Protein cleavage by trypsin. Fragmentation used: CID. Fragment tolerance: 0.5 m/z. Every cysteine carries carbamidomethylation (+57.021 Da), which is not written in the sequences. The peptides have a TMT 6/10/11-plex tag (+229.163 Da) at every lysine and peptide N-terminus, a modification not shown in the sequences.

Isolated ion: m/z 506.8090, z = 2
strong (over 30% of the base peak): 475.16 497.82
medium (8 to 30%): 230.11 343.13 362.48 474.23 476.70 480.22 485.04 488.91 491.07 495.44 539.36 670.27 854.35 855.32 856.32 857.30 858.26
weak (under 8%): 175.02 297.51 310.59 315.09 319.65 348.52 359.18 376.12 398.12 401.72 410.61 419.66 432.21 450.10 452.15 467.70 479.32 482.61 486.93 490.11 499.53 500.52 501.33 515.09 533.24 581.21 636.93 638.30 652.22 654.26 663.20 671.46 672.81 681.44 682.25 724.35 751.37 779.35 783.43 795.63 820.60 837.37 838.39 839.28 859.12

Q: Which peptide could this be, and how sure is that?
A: IHTGLSR, probable, 95%

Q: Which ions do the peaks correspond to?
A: 175.02 -> y1, 432.21 -> y4, 533.24 -> y5, 670.27 -> y6, 343.13 -> b1, 480.22 -> b2, 581.21 -> b3, 638.30 -> b4, 751.37 -> b5, 838.39 -> b6, 652.22 -> y6-H2O, 315.09 -> a1, 452.15 -> a2, 497.82 -> precursor-H2O 2+, 671.46 -> y6 M+1, 839.28 -> b6 M+1

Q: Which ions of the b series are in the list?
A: b1, b2, b3, b4, b5 and b6.

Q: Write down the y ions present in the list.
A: y1, y4, y5 and y6.